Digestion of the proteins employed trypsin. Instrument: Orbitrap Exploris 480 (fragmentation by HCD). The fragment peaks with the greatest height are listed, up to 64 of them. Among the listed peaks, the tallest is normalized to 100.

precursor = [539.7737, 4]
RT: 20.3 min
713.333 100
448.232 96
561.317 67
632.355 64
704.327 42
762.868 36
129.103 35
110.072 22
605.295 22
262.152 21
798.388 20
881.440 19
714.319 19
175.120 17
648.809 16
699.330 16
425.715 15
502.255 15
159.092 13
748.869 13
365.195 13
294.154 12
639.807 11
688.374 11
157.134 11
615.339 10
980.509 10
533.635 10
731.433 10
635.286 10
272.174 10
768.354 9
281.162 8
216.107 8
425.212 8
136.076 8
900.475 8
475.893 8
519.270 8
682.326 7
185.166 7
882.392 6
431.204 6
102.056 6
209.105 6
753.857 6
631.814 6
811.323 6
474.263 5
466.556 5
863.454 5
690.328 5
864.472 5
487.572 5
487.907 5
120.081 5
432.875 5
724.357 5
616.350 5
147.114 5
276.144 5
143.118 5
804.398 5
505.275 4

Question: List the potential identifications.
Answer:
- GVHAHIVGEHGDSEVALWSR, 99%

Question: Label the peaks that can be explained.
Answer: immonium E = 102.056, immonium H = 110.072, a(2) = 129.103, immonium W = 159.092, y(1) = 175.120, int HA = 209.105, y(3)-17(2+) = 216.107, y(2) = 262.152, b(3)-18 = 276.144, y(4)(2+) = 281.162, b(3) = 294.154, b(4) = 365.195, y(3)-17 = 431.204, b(13)(3+) = 432.875, y(3) = 448.232, a(5) = 474.263, b(14)(3+) = 475.893, b(5) = 502.255, b(10)(2+) = 519.270, y(4) = 561.317, b(12)(2+) = 605.295, b(6) = 615.339, y(5) = 632.355, b(13)-18(2+) = 639.807, b(13)(2+) = 648.809, b(14)-18(2+) = 704.327, b(14)(2+) = 713.333, b(15)-18(2+) = 753.857, b(15)(2+) = 762.868, b(16)(2+) = 798.388, b(9) = 900.475

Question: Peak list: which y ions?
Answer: y1, y2, y3, y4 and y5.

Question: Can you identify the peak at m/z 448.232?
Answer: Peak m/z 448.232 -> y(3): the last 3 residues (WSR), charge 1+.